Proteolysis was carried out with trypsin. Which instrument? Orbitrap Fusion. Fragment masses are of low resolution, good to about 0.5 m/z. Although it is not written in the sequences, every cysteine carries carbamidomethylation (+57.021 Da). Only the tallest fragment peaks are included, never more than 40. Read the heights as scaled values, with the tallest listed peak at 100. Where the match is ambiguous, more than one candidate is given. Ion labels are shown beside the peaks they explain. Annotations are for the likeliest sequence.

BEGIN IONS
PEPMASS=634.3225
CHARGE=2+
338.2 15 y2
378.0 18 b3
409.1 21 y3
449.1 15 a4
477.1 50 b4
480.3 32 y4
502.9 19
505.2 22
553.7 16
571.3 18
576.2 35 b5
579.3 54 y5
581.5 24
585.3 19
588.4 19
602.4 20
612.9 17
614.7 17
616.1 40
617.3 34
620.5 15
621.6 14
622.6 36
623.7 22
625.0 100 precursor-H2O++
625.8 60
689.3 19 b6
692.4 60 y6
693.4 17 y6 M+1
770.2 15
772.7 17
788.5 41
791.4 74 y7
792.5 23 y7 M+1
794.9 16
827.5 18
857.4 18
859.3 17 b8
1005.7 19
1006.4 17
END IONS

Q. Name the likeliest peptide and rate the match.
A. M(+15.99)DDVVIVAAYR [0.99]

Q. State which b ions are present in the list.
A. b3, b4, b5, b6 and b8.

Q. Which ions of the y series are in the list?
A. y2, y3, y4, y5, y6 and y7.